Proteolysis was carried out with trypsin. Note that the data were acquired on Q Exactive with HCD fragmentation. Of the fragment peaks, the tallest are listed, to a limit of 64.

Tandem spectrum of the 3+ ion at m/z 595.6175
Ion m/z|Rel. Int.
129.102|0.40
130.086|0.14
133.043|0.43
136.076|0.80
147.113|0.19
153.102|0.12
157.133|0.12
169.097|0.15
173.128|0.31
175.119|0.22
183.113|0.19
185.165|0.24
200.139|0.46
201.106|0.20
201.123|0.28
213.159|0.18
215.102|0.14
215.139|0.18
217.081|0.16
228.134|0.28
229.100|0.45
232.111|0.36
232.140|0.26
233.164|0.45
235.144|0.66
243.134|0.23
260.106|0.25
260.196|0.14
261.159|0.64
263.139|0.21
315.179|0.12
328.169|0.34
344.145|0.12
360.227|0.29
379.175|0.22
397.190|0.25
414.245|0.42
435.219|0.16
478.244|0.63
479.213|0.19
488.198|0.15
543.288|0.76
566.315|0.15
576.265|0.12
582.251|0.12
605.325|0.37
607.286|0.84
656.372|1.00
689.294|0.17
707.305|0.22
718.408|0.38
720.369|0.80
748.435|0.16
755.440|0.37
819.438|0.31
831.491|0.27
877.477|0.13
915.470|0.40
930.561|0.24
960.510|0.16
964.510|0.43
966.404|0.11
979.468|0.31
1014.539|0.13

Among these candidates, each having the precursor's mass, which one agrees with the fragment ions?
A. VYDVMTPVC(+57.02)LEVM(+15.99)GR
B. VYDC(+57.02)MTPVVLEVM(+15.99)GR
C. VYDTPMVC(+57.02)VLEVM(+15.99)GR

C

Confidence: almost certain
Peak identities: 656.372 is y(6)-CH4SO | 607.286 is y(5) | 720.369 is y(6) | 136.076 is immonium Y | 543.288 is y(5)-CH4SO | 235.144 is a(2) | 478.244 is y(4) | 133.043 is immonium C(cam) | 414.245 is y(4)-CH4SO | 915.470 is y(8)-CH4SO | 755.440 is y(7)-CH4SO | 328.169 is PMV internal | 819.438 is y(7) | 979.468 is y(8) | 232.140 is y(2) | 707.305 is b(6) | 379.175 is y(3) | 175.119 is y(1) | 263.139 is b(2) | 479.213 is b(4) | 689.294 is b(6)-H2O | 488.198 is PMVC(+57.02) internal | 1014.539 is y(9)-CH4SO | 576.265 is b(5) | 315.179 is y(3)-CH4SO | 966.404 is b(8)